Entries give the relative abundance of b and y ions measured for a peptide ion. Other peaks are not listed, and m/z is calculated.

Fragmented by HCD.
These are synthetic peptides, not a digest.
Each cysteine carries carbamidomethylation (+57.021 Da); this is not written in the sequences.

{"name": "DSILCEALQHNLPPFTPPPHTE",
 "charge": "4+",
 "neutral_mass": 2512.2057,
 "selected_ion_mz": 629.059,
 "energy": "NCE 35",
 "msms": {"148.060": [277, "y1+"], "203.066": [176, "b2+"], "249.108": [1000, "y2+"], "386.167": [197, "y3+"], "733.362": [225, "y19+++"], "755.709": [475, "b20+++"], "771.056": [95, "y20+++"], "789.391": [27, "b21+++"]}}

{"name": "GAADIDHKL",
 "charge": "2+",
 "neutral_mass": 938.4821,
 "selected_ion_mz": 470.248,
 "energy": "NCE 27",
 "msms": {"129.066": [716, "b2+"], "132.102": [189, "y1+"], "200.103": [279, "b3+"], "260.197": [181, "y2+"], "313.187": [113, "y5++"], "315.130": [299, "b4+"], "370.701": [257, "y6++"], "397.256": [313, "y3+"], "404.701": [64, "b8++"], "406.219": [1000, "y7++"], "428.214": [33, "b5+"], "441.738": [353, "y8++"], "512.283": [312, "y4+"], "625.367": [398, "y5+"], "740.394": [734, "y6+"], "808.395": [111, "b8+"], "811.431": [854, "y7+"]}}

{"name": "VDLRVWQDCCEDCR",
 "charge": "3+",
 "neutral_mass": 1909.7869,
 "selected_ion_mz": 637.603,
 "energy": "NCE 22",
 "msms": {"175.119": [122, "y1+"], "215.103": [363, "b2+"], "290.113": [43, "y4++"], "328.187": [42, "b3+"], "335.150": [302, "y2+"], "370.129": [322, "y5++"], "385.221": [181, "b6++"], "449.251": [664, "b7++"], "450.144": [289, "y6++"], "450.177": [299, "y3+"], "484.288": [141, "b4+"], "506.764": [526, "b8++"], "507.657": [229, "y7++"], "571.687": [385, "y8++"], "579.219": [667, "y4+"], "583.356": [408, "b5+"], "586.779": [278, "b9++"], "664.726": [375, "y9++"], "666.795": [122, "b10++"], "714.260": [53, "y10++"], "731.316": [60, "b11++"], "739.250": [1000, "y5+"], "769.436": [531, "b6+"], "788.830": [60, "b12++"], "792.311": [152, "y11++"], "848.853": [965, "y12++"], "897.494": [341, "b7+"], "899.280": [553, "y6+"], "906.367": [765, "y13++"], "1012.521": [375, "b8+"], "1014.307": [921, "y7+"], "1142.366": [68, "y8+"], "1172.552": [115, "b9+"]}}

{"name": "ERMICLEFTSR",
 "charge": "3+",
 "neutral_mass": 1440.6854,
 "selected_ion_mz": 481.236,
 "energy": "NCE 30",
 "msms": {"175.119": [137, "y1+"], "209.099": [10, "b3++"], "255.637": [42, "y4++"], "262.151": [126, "y2+"], "286.151": [49, "b2+"], "345.657": [81, "b5++"], "363.199": [309, "y3+"], "417.191": [99, "b3+"], "510.267": [1000, "y4+"], "530.276": [349, "b4+"], "639.310": [608, "y5+"], "690.306": [468, "b5+"], "752.394": [216, "y6+"], "803.390": [221, "b6+"], "912.424": [35, "y7+"], "932.433": [173, "b7+"]}}

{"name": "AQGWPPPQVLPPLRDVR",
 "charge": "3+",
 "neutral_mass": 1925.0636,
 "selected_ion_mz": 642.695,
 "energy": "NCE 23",
 "msms": {"200.103": [93, "b2+"], "257.124": [68, "b3+"], "274.187": [46, "y2+"], "443.204": [126, "b4+"], "540.257": [6, "b5+"], "645.388": [8, "y11++"], "693.914": [48, "y12++"], "742.441": [1000, "y13++"], "826.949": [2, "b15++"], "835.480": [25, "y14++"], "852.505": [2, "y7+"], "863.991": [218, "y15++"]}}

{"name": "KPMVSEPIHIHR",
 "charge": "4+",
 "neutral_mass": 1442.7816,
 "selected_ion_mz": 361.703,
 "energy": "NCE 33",
 "msms": {"156.593": [25, "y2++"], "175.119": [1000, "y1+"], "213.135": [21, "y3++"], "226.155": [126, "b2+"], "258.157": [101, "y6+++"], "281.664": [318, "y4++"], "312.178": [247, "y2+"], "330.182": [14, "y8+++"], "338.206": [82, "y5++"], "357.195": [223, "b3+"], "363.205": [31, "y9+++"], "386.732": [179, "y6++"], "425.262": [341, "y3+"], "456.264": [120, "b4+"], "494.770": [24, "y8++"], "544.304": [46, "y9++"], "562.321": [323, "y4+"], "675.405": [57, "y5+"], "772.458": [61, "y6+"]}}

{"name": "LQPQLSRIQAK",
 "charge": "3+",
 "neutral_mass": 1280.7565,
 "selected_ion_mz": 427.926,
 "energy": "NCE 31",
 "msms": {"147.113": [98, "y1+"], "218.150": [54, "y2+"], "242.150": [146, "b2+"], "339.203": [20, "b3+"], "408.259": [15, "y7++"], "412.243": [46, "b7++"], "472.288": [87, "y8++"], "520.814": [1000, "y9++"], "702.426": [62, "y6+"], "815.510": [171, "y7+"], "823.478": [47, "b7+"], "943.568": [74, "y8+"]}}

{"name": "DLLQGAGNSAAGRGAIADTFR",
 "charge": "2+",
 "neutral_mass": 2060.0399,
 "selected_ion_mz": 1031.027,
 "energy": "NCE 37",
 "msms": {"175.119": [569, "y1+"], "229.118": [450, "b2+"], "322.187": [83, "y2+"], "342.202": [99, "b3+"], "423.235": [1000, "y3+"], "527.282": [65, "b5+"], "538.262": [71, "y4+"], "598.320": [37, "b6+"], "609.299": [73, "y5+"], "646.839": [51, "y13++"], "722.383": [69, "y6+"], "767.890": [43, "y16++"], "793.420": [61, "y7+"], "850.442": [164, "y8+"], "870.437": [42, "b19++"], "973.514": [232, "y20++"], "1211.613": [57, "b13+"], "1638.819": [247, "b18+"]}}

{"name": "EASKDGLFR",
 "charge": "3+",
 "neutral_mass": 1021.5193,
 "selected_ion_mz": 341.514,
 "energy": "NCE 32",
 "msms": {"161.597": [17, "y2++"], "175.119": [384, "y1+"], "218.139": [12, "y3++"], "322.187": [1000, "y2+"], "368.211": [49, "y6++"], "411.727": [42, "y7++"], "435.271": [101, "y3+"], "447.246": [9, "y8++"], "492.293": [365, "y4+"], "607.320": [472, "y5+"], "735.415": [28, "y6+"], "822.447": [11, "y7+"]}}

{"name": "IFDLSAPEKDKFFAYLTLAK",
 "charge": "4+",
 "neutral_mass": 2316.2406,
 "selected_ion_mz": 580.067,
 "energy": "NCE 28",
 "msms": {"147.113": [83, "y1+"], "218.150": [54, "y2+"], "261.160": [206, "b2+"], "331.234": [21, "y3+"], "376.187": [114, "b3+"], "432.282": [61, "y4+"], "537.305": [20, "y9++"], "545.366": [58, "y5+"], "557.643": [119, "y14+++"], "581.322": [66, "y15+++"], "610.333": [64, "y16+++"], "648.028": [188, "y17+++"], "686.370": [982, "y18+++"], "708.429": [92, "y6+"], "735.393": [1000, "y19+++"], "779.466": [129, "y7+"], "835.961": [305, "y14++"], "871.480": [108, "y15++"], "914.996": [316, "y16++"], "926.535": [94, "y8+"], "971.538": [59, "y17++"], "1029.051": [26, "y18++"], "1073.603": [40, "y9+"]}}